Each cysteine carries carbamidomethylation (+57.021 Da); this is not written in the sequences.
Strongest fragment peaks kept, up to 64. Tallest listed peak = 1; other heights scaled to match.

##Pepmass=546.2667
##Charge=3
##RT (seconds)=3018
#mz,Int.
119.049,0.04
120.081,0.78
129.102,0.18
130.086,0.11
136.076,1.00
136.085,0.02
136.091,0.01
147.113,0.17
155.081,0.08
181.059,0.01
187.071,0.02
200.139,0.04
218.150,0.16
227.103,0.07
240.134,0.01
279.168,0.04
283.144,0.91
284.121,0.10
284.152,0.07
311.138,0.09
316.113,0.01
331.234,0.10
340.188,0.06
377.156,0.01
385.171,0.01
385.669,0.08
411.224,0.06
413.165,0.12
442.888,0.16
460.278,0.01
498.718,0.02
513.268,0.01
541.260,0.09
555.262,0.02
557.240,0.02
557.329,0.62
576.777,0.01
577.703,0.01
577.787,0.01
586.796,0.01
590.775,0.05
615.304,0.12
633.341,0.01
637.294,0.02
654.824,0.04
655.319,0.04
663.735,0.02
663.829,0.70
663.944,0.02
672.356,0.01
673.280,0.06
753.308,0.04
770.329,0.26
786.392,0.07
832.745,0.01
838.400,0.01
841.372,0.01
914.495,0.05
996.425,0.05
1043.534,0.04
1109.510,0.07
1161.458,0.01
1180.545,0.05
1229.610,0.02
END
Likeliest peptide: FYPGEEKNDPELAK (0.99)
Precursor error: +0.1 ppm | Protein: Phosphoglycerate kinase (pgk, P40924) | Residues: 119-132 | Species: Bacillus subtilis | Order not fixed by the main ion series: F1-Y2
Peak assignments:
- y_1, 147.113
- y_2, 218.150
- y_3, 331.234
- y_4, 460.278
- y_5, 557.329
- y_5++, 279.168
- y_6, 672.356
- y_7, 786.392
- y_8, 914.495
- y_9, 1043.534
- y_10++, 586.796
- y_11, 1229.610
- y_11++, 615.304
- y_12++, 663.829
- y_12+++, 442.888
- b_2, 311.138
- y_1-H2O, 129.102
- y_1-NH3, 130.086
- y_2-H2O, 200.139
- y_9-H2O++, 513.268
- y_10-H2O++, 577.787
- y_12-H2O++, 654.824
- a_2, 283.144
- int(PG), 155.081
- int(GE), 187.071
- int(PE), 227.103
- int(GEE), 316.113
- int(PEL), 340.188
- int(PELA), 411.224
- int(PGEE), 413.165
- int(PGEEK), 541.260
- imm. F, 120.081
- imm. Y, 136.076

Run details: Organisms in this study: Escherichia coli and Bacillus subtilis subsp. subtilis 6051-HGW. The sample: strain: ATCC 6051; material: cells; medium: Bacillus minimal medium with glucose; treatment: glucose-2-13C labeling; dose: 0% 13C2 glucose (natural abundance). Protease for the digest: trypsin. Peptides were fragmented with HCD and the spectra were recorded on Q Exactive Plus.